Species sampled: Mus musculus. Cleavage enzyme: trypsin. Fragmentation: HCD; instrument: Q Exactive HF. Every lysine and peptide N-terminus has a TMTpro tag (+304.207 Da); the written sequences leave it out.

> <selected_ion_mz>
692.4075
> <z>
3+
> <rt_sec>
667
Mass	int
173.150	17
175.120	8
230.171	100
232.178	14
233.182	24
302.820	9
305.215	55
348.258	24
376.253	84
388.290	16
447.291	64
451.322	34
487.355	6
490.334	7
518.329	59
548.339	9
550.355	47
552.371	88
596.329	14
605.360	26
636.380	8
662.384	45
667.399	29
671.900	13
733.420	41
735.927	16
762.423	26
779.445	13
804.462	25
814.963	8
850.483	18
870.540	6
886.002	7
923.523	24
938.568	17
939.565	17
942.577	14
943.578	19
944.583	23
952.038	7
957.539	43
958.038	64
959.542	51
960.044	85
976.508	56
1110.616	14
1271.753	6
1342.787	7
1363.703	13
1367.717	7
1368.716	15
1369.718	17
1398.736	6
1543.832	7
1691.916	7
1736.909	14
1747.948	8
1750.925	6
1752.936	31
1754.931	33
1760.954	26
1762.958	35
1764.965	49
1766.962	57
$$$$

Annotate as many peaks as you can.
- 451.322: y1 +K
- 552.371: y2 +T
- 667.399: y3 +D
- 550.355: y4++ +K
- 1271.753: y6 +GD
- 636.380: y6++
- 1342.787: y7 +A
- 671.900: y7++
- 735.927: y9++ +GA
- 779.445: y10++ +S
- 814.963: y11++ +A
- 850.483: y12++ +A
- 376.253: b1 +A
- 447.291: b2 +A
- 518.329: b3 +A
- 605.360: b4 +S
- 662.384: b5 +G
- 733.420: b6 +A
- 804.462: b7 +A
- 976.508: b9 +GD
- 762.423: b11++ +KD
- 348.258: a1
- 490.334: a3
- 548.339: DK internal
- 305.215: whole tag

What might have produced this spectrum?
  AAASGAAGDKDTK - 99%

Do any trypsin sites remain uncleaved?
1 in total, after K10.

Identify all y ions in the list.
y1, y2, y3, y4, y6, y7, y9, y10, y11 and y12.

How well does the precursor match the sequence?
Calc. m/z 692.4019, error +8.0 ppm.